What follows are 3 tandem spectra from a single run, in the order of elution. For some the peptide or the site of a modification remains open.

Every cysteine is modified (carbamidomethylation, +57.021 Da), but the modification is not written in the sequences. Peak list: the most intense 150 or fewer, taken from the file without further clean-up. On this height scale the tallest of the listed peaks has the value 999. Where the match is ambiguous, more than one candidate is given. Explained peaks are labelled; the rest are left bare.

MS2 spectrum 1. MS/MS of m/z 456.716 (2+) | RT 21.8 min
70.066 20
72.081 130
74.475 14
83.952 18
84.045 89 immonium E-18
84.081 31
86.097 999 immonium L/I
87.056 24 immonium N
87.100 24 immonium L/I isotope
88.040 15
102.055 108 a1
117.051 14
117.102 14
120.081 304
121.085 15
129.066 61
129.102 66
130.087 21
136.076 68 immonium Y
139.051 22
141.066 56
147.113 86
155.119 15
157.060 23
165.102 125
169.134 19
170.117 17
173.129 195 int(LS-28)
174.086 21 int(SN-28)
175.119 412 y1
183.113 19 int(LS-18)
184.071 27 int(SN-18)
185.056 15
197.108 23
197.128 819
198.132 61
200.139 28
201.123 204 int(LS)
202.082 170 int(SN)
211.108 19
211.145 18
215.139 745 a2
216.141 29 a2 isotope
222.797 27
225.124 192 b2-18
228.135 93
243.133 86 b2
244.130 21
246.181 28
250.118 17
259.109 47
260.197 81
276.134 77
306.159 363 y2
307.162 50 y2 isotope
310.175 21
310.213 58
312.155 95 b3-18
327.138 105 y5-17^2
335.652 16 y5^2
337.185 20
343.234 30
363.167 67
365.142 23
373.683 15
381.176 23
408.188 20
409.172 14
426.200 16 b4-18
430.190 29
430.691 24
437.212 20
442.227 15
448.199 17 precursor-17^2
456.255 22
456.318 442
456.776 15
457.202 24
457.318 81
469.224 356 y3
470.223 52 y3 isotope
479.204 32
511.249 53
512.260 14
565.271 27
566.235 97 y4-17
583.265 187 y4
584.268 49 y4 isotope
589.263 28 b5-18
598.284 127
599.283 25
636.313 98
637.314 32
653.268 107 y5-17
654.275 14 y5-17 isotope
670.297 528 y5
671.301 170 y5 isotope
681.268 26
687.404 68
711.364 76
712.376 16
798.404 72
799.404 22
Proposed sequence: ELSNYMR (85%)
Modifications: none
Chemical formula: C38H61N11O13S
Cleavages seen: 5 of 6
Protein: GTP:AMP phosphotransferase, mitochondrial (Adk3, A0A9P0CI29)
Protein positions: 208-214
Observed mass: 911.417 Da

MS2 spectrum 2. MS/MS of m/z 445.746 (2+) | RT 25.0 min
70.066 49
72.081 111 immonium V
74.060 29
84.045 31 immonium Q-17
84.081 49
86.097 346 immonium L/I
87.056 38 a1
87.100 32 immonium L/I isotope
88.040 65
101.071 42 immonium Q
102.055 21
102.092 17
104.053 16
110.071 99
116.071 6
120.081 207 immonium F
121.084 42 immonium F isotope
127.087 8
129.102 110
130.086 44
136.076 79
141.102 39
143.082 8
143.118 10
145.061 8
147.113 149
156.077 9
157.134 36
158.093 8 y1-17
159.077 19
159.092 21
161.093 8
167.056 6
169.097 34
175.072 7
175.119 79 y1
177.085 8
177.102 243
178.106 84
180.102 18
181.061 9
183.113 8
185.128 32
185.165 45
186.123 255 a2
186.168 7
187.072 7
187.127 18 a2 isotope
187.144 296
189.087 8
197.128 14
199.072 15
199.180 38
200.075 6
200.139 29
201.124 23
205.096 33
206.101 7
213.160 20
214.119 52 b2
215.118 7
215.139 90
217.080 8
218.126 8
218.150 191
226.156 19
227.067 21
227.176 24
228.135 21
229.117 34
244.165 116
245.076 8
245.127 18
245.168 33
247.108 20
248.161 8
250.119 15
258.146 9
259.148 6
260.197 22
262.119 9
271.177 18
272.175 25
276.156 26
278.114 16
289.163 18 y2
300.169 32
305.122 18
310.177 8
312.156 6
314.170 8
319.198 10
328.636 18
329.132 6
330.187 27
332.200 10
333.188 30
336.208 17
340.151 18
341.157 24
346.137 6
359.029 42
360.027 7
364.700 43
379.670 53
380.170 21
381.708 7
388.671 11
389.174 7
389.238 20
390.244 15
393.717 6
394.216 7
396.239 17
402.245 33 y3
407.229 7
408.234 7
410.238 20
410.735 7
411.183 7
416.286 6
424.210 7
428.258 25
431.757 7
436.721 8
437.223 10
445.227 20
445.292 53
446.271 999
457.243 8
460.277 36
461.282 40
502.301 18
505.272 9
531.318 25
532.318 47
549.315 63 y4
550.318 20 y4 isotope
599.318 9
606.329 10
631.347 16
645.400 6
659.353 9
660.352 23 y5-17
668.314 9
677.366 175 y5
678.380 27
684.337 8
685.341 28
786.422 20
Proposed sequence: NVQFLNR (70%)
Observed mass: 889.477 Da

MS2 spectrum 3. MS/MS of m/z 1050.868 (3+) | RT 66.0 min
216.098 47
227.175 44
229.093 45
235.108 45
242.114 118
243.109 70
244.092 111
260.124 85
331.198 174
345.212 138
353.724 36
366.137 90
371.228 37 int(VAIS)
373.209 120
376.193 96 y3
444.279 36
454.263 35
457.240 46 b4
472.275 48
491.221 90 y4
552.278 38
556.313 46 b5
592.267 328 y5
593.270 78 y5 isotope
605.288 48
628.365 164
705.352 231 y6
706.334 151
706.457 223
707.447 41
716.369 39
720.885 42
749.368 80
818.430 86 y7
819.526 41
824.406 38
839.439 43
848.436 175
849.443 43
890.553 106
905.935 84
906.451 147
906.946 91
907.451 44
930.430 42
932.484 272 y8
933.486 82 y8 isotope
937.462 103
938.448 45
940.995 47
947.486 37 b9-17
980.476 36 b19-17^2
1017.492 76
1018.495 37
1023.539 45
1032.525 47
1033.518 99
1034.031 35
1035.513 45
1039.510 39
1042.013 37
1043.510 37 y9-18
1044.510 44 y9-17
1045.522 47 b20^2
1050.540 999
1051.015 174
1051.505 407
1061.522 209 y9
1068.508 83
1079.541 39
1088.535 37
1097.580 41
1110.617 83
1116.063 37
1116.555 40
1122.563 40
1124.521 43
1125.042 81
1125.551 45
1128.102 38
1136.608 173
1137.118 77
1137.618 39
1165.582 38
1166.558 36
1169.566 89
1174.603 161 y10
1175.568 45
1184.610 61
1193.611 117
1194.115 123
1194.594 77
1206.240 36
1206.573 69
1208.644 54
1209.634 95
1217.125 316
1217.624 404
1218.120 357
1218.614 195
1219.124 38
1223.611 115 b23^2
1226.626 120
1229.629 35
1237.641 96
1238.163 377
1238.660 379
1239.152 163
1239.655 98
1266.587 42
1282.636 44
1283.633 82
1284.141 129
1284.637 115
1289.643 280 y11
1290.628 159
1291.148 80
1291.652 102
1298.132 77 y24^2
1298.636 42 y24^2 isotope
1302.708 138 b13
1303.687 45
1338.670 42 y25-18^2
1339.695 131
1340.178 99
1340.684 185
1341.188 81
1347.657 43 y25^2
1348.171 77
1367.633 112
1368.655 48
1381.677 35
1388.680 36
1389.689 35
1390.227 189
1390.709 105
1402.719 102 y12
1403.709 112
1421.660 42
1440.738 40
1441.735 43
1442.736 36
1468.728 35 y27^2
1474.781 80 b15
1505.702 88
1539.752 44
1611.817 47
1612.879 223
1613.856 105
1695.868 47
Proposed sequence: TLNQVAISHPAAVTACNLDLENLITDSNR (99%)
Modifications: only the fixed ones
Chemical formula: C132H220N40O47S
Cleavages seen: 15 of 28
Protein: Coatomer subunit gamma (PSYICH_LOCUS15667, A0A9P0DBH8)
Protein positions: 310-338
Observed mass: 3149.582 Da

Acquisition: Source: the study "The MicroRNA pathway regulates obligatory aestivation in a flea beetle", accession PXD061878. Taxonomy: Psylliodes chrysocephalus. Sample conditions: material: whole body, adult females (pool of 4). For digestion, trypsin was used. How were the spectra acquired? On Q Exactive, using HCD.